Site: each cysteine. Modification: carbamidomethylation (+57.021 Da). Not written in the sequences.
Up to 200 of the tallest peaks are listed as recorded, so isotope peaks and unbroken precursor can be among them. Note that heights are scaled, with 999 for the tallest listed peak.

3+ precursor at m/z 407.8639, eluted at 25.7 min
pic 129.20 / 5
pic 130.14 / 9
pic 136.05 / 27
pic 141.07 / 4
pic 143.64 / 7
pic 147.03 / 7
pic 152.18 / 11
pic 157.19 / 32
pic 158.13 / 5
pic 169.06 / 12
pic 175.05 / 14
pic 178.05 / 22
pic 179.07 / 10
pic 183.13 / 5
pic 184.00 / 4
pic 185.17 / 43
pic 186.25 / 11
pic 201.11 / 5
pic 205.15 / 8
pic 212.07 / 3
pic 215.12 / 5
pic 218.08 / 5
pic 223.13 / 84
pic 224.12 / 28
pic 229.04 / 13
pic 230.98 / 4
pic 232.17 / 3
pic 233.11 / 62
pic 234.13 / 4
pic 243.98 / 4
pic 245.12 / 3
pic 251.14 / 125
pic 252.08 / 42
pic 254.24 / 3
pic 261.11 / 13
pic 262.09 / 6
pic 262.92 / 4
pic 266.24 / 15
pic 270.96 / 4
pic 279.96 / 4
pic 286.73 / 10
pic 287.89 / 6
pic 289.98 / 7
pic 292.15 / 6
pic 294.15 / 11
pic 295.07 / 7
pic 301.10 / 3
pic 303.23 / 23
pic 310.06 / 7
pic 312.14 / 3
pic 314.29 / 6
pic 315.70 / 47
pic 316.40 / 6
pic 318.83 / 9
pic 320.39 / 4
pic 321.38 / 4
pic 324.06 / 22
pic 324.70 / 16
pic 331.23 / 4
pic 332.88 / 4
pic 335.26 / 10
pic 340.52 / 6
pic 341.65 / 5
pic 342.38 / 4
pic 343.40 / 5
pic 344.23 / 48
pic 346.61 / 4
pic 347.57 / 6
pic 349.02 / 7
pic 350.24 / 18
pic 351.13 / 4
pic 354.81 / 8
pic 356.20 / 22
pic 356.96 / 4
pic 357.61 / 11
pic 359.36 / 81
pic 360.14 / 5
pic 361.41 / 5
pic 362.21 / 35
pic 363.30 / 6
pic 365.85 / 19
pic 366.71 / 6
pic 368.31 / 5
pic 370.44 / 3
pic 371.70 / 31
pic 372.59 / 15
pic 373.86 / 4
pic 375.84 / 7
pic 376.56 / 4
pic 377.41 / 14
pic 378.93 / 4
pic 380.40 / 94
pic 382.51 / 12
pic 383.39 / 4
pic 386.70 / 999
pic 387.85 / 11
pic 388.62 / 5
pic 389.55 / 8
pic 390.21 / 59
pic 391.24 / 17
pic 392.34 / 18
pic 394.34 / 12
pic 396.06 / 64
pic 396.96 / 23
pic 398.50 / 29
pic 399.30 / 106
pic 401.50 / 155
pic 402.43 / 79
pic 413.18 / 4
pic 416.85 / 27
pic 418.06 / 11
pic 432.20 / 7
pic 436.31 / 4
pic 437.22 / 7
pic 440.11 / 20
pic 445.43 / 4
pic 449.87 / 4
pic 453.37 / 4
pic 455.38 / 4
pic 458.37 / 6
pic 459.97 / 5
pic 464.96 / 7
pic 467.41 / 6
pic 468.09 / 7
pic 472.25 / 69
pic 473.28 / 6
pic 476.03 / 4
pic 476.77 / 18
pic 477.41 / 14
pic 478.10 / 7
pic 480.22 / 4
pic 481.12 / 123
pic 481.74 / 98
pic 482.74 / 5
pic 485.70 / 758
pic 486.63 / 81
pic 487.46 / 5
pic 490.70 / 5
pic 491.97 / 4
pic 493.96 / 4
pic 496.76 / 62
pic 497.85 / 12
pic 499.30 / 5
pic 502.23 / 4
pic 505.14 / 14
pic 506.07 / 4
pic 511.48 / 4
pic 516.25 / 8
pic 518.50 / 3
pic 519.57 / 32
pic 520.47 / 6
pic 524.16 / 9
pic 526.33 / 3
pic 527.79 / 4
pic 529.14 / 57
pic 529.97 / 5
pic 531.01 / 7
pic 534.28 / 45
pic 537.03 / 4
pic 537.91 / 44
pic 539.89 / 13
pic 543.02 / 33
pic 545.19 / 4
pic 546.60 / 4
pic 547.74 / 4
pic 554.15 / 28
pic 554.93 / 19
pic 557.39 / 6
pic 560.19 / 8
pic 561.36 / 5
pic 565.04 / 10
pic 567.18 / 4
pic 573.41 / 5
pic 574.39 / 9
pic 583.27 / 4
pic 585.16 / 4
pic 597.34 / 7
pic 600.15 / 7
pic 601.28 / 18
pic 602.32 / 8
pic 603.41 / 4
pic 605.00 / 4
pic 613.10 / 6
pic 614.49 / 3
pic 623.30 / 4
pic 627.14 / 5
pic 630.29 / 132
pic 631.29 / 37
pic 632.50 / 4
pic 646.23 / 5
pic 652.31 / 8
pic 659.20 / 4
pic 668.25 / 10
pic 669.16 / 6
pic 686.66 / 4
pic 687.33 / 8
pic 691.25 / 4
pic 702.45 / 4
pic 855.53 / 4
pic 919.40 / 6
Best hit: M[+15.9949]IEDGELDKR
Match probability: 99%
Could also be: none
Calculated monoisotopic mass: 1220.5707 Da
Precursor mass error: -0.7 ppm
Explained intensity: 10%
Backbone bonds with an ion: 5 of 9
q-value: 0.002
From protein: Xylose isomerase (xylA, Q7A9X4)
Position in protein: 373-382
Species: Escherichia coli
Observed mass: 1220.570 Da
Identified fragments: 481.12 -> y8^2; 359.36 -> y6^2; 233.11 -> a2; 390.21 -> b3; 537.91 -> y9^2; 362.21 -> a3; 157.19 -> y1-18; 416.85 -> y7^2; 303.23 -> y2; 391.24 -> b3 isotope

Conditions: Sample: Escherichia coli. Recorded for this sample: method: C18 nanoLC, Orbitrap Fusion Lumos, positive mode, DDA CID. The peptides come from proteins digested with trypsin. The experiment used CID for fragmentation. Fragment tolerance: 0.5 m/z.